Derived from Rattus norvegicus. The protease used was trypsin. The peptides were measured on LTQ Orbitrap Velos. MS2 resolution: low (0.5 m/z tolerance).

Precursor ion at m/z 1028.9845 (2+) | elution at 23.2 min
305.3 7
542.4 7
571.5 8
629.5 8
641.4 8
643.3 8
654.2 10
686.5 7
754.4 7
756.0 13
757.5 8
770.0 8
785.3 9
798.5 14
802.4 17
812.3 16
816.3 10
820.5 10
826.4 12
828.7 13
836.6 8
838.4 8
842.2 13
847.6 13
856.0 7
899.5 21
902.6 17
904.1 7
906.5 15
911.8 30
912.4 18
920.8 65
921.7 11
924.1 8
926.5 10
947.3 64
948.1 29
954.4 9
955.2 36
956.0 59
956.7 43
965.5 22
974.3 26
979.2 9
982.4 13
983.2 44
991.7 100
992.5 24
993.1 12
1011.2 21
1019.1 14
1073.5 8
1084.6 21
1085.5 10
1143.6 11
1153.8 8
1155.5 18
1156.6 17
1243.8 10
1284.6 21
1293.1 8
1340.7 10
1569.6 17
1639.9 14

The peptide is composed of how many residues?
The peptide is 21 residues long.

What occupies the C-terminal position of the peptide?
Glycine, G.

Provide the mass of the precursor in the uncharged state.
Using (m/z − 1.00728) × 2, the mass is 2055.954 Da.

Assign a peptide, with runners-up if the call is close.
RLQNGEQEEAGAGDLAAEAAG
Confidence in the match: 0.99

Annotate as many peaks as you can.
b20^2: 991.7
b18^2: 920.8
b19^2 or b8: 956.0
b9: 1084.6
b10: 1155.5
y11: 902.6
a7: 798.5
b16: 1639.9
b7: 826.4
b16^2: 820.5
b13: 1340.7
b9 iso1: 1085.5
b17^2: 856.0

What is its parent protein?
Guanylyl cyclase-activating protein 1 (Guca1a, A6JIK4), residues 182 to 202.

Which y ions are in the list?
y11.